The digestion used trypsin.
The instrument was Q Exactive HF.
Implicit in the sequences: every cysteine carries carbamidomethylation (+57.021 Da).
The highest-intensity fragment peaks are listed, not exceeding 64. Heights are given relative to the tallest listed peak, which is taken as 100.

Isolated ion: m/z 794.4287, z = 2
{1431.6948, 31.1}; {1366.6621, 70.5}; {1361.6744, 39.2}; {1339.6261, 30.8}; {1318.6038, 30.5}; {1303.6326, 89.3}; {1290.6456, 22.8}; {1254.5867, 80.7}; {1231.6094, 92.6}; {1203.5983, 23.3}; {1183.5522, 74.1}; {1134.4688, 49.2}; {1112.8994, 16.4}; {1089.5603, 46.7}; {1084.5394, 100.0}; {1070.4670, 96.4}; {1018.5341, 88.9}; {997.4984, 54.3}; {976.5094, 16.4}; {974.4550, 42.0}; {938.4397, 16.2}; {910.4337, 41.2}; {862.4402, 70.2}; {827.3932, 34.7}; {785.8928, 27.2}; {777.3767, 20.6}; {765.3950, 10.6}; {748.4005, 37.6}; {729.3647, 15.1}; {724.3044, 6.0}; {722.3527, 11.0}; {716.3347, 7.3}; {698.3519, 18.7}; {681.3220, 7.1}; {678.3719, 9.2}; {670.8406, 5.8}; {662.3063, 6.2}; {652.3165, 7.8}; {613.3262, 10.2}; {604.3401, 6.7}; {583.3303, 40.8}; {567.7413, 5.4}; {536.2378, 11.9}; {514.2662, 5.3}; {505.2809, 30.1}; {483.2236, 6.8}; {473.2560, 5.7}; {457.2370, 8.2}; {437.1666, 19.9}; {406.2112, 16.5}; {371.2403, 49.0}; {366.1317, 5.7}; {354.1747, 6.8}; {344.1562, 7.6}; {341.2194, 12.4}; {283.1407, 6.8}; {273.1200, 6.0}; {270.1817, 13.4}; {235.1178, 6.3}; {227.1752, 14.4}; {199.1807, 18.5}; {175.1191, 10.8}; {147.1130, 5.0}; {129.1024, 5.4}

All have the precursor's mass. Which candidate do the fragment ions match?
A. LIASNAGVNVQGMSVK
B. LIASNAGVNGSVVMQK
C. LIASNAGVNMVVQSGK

B; LIASNAGVNGSVVMQK.

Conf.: 0.99
Annotation: y1 = 147.1130, y3 = 406.2112, y4 = 505.2809, y5 = 604.3401, y7 = 748.4005, y8 = 862.4402, y10 = 1018.5341, y11 = 1089.5603, y12 = 1203.5983, y13 = 1290.6456, y14 = 1361.6744, b2 = 227.1752, y1-18 = 129.1024, y15-17^2 = 729.3647, a2 = 199.1807, ASN internal = 273.1200, ASNA internal = 344.1562
Likely also present: GVIALCM(+15.99)EDGTLHR, 2+, precursor 794.39. Ions: y1 = 175.1191, b3 = 270.1817, b4 = 341.2194, y5 = 583.3303, y6 = 698.3519, y7 = 827.3932, y9 = 1134.4688